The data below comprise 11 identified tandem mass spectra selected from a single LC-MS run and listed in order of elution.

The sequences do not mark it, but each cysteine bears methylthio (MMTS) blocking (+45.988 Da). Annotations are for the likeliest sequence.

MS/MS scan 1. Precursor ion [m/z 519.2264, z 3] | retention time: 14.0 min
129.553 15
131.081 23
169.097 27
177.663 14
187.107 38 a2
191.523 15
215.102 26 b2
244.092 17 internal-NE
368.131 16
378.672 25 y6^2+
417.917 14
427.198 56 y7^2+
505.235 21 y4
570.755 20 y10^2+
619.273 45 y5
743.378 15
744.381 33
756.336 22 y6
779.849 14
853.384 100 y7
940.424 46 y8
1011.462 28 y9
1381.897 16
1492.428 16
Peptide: VDSNEASPHNSNER - 0.99
Formula: C60H94N22O27 | Error: -5.5 ppm

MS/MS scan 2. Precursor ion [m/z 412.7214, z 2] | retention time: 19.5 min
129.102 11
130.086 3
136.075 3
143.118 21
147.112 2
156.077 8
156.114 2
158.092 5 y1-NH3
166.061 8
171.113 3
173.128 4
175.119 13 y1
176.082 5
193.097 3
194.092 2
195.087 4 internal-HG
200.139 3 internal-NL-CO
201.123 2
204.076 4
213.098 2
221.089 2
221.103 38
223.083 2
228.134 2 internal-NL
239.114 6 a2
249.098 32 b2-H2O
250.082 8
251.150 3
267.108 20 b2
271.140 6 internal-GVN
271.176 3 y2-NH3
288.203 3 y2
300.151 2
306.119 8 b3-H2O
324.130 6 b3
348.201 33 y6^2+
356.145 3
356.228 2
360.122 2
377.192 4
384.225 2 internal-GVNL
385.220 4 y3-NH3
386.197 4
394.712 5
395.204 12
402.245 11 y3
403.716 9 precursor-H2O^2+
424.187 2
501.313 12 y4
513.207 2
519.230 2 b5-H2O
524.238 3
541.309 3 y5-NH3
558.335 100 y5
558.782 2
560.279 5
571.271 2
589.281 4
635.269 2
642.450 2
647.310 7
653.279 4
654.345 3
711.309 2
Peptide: EHGVNLR - 0.99
Formula: C34H57N13O11 | Error: -2.2 ppm

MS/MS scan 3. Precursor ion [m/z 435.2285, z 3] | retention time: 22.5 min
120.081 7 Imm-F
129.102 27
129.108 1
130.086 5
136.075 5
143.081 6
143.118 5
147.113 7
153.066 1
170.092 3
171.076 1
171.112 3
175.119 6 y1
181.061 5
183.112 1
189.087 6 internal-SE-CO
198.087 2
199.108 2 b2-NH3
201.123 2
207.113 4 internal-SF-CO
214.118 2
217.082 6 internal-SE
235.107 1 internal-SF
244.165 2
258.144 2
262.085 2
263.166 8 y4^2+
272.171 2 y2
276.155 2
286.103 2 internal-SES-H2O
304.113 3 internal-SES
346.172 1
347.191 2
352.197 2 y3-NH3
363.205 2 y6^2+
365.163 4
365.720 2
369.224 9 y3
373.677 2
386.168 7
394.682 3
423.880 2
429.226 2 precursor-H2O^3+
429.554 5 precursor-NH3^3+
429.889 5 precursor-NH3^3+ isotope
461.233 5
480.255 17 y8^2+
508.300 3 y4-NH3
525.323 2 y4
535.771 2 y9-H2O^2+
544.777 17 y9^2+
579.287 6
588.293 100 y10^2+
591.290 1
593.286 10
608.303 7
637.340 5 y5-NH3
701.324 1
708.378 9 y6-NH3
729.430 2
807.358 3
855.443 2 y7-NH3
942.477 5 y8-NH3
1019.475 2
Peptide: KSESFAERPPR - 0.99
Formula: C56H90N18O18 | Error: -3.4 ppm

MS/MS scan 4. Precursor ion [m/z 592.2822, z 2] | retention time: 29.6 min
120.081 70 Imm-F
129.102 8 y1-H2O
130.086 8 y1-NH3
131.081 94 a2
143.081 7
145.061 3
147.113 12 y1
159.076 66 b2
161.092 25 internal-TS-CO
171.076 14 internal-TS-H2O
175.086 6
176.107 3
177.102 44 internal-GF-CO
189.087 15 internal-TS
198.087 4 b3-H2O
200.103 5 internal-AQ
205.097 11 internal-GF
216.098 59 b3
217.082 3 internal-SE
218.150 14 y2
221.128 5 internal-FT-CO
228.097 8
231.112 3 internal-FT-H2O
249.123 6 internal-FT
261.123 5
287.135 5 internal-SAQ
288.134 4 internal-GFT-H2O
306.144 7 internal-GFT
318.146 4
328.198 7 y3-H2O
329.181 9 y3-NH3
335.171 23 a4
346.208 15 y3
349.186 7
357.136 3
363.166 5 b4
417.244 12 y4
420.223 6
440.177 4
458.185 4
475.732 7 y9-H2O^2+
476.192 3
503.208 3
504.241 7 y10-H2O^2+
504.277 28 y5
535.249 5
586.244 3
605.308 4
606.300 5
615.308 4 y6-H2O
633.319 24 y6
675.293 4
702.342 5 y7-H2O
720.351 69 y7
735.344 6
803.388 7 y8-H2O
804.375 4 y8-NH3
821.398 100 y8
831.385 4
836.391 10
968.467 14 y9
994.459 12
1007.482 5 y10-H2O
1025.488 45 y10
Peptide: SAGFTSESAQAK - 0.99
Formula: C49H78N14O20 | Error: -1.5 ppm

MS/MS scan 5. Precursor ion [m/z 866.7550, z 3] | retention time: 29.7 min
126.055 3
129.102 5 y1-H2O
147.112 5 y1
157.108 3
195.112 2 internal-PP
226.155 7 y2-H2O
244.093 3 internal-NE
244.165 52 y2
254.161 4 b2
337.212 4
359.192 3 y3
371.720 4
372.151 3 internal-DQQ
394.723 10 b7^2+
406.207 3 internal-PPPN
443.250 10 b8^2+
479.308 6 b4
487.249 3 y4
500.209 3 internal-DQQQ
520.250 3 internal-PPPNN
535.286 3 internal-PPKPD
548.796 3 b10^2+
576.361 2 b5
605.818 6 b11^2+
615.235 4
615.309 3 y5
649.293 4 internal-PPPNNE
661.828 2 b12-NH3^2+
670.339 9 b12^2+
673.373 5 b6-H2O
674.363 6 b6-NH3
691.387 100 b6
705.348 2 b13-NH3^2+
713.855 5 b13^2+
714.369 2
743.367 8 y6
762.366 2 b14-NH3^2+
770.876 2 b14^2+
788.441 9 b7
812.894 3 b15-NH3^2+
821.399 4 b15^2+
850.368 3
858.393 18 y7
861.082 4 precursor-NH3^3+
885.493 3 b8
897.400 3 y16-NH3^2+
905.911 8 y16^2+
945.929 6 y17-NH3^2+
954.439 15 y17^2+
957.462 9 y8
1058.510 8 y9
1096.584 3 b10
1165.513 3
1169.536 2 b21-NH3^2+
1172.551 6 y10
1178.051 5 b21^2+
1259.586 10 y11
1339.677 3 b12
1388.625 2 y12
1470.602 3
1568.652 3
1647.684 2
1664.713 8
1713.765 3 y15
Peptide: RPPKPDPPPNNESNTVDQQQDPK - 0.99
Formula: C109H172N34O40 | Error: -1.5 ppm

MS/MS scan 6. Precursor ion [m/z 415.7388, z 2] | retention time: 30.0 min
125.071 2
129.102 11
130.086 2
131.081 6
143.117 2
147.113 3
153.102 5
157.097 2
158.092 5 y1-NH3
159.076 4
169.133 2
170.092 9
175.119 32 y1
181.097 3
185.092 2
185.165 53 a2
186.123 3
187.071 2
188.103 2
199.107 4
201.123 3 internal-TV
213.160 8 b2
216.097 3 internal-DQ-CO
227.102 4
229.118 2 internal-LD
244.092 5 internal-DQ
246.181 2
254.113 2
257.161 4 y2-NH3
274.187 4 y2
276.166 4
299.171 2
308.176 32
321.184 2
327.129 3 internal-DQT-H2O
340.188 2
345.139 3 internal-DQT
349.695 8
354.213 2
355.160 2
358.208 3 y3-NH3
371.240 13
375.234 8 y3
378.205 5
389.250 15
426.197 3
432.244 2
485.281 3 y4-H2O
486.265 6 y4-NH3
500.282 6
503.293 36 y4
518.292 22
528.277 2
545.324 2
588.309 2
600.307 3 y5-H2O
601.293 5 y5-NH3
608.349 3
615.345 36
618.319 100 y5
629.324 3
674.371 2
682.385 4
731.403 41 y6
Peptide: VLDQTVR - 0.99
Formula: C35H63N11O12 | Error: -3.3 ppm

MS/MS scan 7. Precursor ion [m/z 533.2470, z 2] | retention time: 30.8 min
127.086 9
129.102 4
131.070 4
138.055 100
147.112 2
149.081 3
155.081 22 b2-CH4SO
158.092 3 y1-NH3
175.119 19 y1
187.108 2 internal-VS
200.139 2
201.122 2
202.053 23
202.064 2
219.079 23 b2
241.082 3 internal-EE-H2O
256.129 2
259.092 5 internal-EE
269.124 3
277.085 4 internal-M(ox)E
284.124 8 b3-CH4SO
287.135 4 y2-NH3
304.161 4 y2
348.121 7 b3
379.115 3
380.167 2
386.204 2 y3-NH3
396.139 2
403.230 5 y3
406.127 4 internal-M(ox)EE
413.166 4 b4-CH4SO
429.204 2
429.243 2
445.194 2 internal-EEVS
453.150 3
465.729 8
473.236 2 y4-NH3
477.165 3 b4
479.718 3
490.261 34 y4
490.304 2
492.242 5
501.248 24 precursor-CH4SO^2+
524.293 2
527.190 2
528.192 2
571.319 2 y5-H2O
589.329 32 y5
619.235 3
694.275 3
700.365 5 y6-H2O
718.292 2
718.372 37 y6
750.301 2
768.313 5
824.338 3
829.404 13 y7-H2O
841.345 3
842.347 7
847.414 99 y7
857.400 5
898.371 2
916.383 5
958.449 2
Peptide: AM(ox)EEVSVER - 0.99
Formula: C42H72N12O18S | Error: -1.3 ppm

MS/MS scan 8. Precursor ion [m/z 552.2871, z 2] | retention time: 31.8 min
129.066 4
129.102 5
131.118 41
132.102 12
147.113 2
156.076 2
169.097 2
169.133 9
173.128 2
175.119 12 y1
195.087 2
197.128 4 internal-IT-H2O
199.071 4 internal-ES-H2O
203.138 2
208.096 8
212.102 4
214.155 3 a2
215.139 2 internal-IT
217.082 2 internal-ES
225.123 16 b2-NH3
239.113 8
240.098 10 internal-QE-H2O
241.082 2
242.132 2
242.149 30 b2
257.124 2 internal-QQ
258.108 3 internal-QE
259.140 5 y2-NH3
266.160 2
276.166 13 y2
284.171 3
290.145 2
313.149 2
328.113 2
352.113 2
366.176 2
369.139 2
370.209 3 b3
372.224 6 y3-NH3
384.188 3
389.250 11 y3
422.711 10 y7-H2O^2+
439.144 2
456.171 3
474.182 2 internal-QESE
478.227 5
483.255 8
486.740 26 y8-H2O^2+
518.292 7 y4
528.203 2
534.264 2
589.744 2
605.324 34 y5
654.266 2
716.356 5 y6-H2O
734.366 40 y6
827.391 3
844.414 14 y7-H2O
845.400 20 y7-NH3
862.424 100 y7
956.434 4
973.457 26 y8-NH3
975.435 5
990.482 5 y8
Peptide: LQQESEITR - 0.99
Formula: C45H78N14O18 | Error: -2.0 ppm

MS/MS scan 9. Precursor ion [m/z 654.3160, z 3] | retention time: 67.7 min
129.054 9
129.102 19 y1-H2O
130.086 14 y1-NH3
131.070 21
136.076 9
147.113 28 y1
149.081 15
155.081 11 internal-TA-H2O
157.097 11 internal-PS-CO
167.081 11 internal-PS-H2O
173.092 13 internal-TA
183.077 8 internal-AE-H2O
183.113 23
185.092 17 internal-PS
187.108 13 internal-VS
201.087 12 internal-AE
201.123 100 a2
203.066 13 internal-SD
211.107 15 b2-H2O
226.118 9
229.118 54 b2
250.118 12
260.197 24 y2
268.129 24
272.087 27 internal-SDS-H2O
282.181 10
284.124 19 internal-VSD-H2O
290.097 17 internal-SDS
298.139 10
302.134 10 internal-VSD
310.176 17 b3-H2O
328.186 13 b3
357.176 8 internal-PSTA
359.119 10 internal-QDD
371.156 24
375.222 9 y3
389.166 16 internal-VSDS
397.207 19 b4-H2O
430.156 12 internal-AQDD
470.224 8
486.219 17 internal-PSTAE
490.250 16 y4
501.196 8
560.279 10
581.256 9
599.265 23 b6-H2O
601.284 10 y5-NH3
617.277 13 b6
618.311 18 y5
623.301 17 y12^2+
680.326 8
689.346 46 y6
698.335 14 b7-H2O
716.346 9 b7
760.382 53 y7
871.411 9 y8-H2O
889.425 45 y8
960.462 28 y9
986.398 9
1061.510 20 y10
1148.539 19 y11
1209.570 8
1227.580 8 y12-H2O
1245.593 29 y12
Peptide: EVVSDSVPSTAEAAQDDIK - 0.99
Formula: C81H133N21O35 | Error: -0.6 ppm

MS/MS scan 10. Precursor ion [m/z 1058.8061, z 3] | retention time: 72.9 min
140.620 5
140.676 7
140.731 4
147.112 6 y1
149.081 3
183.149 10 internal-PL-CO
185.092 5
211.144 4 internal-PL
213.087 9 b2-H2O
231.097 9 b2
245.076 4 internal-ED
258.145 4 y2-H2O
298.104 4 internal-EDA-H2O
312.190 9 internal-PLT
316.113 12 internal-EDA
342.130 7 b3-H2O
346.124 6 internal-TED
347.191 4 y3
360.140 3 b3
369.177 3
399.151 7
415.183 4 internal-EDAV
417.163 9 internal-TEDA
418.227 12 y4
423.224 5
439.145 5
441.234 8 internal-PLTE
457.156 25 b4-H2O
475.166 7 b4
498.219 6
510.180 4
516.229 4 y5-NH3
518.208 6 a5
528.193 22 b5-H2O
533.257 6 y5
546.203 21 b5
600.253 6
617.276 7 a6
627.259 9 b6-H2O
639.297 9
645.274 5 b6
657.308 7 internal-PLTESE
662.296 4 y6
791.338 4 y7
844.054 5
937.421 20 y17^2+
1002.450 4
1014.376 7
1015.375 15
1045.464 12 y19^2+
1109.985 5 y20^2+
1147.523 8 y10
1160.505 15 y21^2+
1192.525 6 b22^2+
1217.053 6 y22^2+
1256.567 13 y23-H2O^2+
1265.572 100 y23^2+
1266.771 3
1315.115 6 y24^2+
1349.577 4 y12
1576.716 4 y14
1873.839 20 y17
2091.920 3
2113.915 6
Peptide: ETEDAVPLTESEPEANLSDRAEEEDAAEK - 0.99
Formula: C129H204N34O59 | Error: -1.4 ppm

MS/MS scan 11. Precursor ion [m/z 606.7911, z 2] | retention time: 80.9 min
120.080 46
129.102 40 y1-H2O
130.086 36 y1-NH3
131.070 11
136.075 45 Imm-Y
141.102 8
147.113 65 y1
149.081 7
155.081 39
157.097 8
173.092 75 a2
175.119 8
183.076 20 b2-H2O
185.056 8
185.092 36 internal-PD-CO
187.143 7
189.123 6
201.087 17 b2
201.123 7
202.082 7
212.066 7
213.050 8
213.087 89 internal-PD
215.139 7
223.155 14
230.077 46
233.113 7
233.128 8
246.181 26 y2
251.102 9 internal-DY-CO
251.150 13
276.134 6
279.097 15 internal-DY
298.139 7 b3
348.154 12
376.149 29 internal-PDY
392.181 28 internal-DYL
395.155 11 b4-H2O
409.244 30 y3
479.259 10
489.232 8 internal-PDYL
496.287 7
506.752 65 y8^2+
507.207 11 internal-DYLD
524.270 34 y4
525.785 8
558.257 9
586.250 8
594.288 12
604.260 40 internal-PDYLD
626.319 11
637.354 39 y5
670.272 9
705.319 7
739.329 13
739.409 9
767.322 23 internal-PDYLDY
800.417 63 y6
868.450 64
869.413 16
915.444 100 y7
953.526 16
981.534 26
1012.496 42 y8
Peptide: EAPDYLDYVK - 0.99
Formula: C56H81N11O19 | Error: -2.8 ppm

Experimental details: The sample comes from Marchantia polymorpha. The peptides result from digestion with trypsin. MS/MS on Orbitrap Exploris 480, fragmentation by HCD.